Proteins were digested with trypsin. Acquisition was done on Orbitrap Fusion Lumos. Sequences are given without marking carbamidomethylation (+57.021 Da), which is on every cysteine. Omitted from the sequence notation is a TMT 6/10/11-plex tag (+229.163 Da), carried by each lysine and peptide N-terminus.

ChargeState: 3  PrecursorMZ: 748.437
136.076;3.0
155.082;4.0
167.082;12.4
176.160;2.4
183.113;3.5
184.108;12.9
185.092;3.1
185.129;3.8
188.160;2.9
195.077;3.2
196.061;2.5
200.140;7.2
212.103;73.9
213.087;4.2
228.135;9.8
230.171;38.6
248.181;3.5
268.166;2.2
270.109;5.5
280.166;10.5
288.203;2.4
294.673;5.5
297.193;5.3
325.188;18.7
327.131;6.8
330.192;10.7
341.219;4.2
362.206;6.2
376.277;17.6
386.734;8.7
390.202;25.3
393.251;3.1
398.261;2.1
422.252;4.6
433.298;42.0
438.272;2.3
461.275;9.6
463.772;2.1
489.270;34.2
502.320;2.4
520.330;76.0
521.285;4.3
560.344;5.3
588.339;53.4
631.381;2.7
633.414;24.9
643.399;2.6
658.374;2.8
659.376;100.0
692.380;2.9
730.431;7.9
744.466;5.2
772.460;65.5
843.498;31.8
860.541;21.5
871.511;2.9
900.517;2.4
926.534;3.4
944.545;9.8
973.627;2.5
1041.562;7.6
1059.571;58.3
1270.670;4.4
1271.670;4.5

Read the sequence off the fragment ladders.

With a charge of 3+, the precursor at m/z 748.437 amounts to 2242.289 Da as a neutral molecule.

y series, reading in from the C-terminus, initial value water plus a proton (19.018):
y1 376.277: +357.259 = K(+229.16)
y2 433.298: +57.021 = G
y3 520.330: +87.032 = S
y4 633.414: +113.084 = L/I
y6 860.541: +227.127 = a gap that could be A + R, or L/I + N, or Q + V
y7 973.627: +113.086 = L/I
From the final y ion to the whole peptide (MH+): 1269.67 = an open gap

Take a proton (1.007) as the start and read the b series from the N-terminus:
b1 390.202: +389.195 = C(+57.02) with the terminal +229.16
b2 489.270: +99.068 = V
b3 588.339: +99.069 = V
b4 659.376: +71.037 = A
b5 772.460: +113.084 = L/I
b6 843.498: +71.038 = A
b7 944.545: +101.047 = T
b8 1059.571: +115.026 = D
b10 1270.670: +211.099 = a gap that could be N + P

That gives CVVALATD{211.099}L{227.127}LSGK; these steps do not settle the rest. Any L could be I.

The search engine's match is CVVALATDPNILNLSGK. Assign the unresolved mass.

211.099 = PN (calculated 211.096)
227.127 = LN (calculated 227.127)
The whole peptide comes to 2242.276 Da, against 2242.289 measured.

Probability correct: 99%
Marked peaks: 184.108 internal PN-CO, 185.092 internal DP-CO, 185.129 internal AL, 200.140 internal NI-CO, 212.103 internal PN, 213.087 internal DP, 228.135 internal NI, 230.171 tag ion, 325.188 internal PNI, 327.131 internal DPN, 341.219 internal NIL, 362.206 a1, 376.277 y1, 390.202 b1, 433.298 y2, 438.272 internal PNIL, 461.275 a2, 489.270 b2, 502.320 y3-H2O, 520.330 y3, 560.344 a3, 588.339 b3, 631.381 a4, 633.414 y4, 659.376 b4, 730.431 y5-NH3, 744.466 a5, 772.460 b5, 843.498 b6, 860.541 y6, 926.534 b7-H2O, 944.545 b7, 973.627 y7, 1041.562 b8-H2O, 1059.571 b8, 1270.670 b10, 1271.670 b10 M+1